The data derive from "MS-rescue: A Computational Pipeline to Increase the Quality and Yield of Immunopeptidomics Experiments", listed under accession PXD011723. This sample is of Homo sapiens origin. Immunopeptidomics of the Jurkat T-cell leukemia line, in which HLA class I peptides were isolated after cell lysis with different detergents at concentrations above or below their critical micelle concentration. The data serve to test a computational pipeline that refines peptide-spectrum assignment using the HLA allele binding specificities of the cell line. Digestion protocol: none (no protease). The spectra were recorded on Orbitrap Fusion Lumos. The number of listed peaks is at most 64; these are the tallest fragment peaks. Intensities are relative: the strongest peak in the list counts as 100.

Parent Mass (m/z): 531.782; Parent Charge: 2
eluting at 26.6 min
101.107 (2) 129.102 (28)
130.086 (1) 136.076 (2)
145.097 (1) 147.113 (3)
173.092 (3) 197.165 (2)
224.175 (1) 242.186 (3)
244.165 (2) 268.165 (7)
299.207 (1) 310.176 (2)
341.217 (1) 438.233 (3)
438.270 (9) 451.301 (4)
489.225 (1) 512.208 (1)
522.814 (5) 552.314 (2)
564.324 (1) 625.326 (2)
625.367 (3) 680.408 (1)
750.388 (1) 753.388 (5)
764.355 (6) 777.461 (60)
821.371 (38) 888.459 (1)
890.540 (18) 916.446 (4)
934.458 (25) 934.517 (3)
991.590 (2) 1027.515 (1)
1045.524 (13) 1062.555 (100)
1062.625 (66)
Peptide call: KLGPNDQYK (99%)
Modifications: none
Chemical formula: C47H75N13O15
Bond coverage: 6 of 8
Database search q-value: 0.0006
Measured neutral mass: 1061.549 Da
Fragment ions: y1 (147.113); y2 (310.176); y3 (438.233); y6 (764.355); y7 (821.371); y8 (934.458); b2 (242.186); b3 (299.207); b6 (625.326); b7 (753.388); b8 (916.446); y1-H2O (129.102); y1-NH3 (130.086); b2-H2O (224.175); a1 (101.107); a8 (888.459); prec (1062.555); internal LGP (268.165); Imm-Y (136.076)
Probably co-isolated: ATLPKNPPPK (2+, m/z 531.82): b2 (173.092); y2 (244.165); y3 (341.217); y4 (438.270); y5 (552.314); b6 (625.367); y6 (680.408); y7 (777.461); y8 (890.540); y9 (991.590)